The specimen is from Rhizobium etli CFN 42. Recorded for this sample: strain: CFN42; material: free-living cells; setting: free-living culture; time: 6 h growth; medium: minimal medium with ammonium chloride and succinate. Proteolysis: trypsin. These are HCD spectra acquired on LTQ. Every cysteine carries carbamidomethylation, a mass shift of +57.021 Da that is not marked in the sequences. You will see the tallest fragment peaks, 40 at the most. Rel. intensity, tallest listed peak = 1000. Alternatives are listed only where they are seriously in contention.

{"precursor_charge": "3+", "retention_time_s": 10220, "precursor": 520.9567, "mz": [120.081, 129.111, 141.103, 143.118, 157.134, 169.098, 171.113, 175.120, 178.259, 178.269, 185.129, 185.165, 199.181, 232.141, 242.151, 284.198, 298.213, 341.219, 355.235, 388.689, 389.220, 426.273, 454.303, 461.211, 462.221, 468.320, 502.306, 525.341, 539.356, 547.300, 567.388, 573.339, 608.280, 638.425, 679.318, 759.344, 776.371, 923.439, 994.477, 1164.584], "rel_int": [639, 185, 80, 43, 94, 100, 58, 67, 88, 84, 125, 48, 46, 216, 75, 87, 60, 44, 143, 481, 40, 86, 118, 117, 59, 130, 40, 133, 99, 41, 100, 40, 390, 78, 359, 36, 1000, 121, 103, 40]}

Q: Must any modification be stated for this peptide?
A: No, there is none to report.

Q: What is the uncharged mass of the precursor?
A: First m/z − 1.00728, then × 3: 1559.848 Da.

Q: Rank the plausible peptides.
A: LAIVAVAFPAFNDGR - 0.99

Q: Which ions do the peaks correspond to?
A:
m/z 175.120: y(1) +R
m/z 232.141: y(2) +G
m/z 461.211: y(4) +ND
m/z 608.280: y(5) +F
m/z 679.318: y(6) +A
m/z 776.371: y(7) +P
m/z 388.689: y(7)++
m/z 923.439: y(8) +F
m/z 462.221: y(8)++
m/z 994.477: y(9) +A
m/z 1164.584: y(11) +AV
m/z 185.129: b(2) +LA
m/z 298.213: b(3) +I
m/z 468.320: b(5) +VA
m/z 567.388: b(6) +V
m/z 638.425: b(7) +A
m/z 759.344: y(7)-NH3
m/z 157.134: a(2)
m/z 141.103: int. PA-CO
m/z 143.118: int. VA-CO
m/z 169.098: int. PA
m/z 171.113: int. VA
m/z 242.151: int. AVA
m/z 284.198: int. AIV
m/z 341.219: int. VAVA
m/z 355.235: int. AIVA
m/z 389.220: int. AVAF
m/z 120.081: immonium F

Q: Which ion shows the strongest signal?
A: The peak at m/z 776.371 belongs to y(7), i.e. the last 7 residues (PAFNDGR), charge 1+.

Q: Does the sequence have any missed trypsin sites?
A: Missed sites: 0.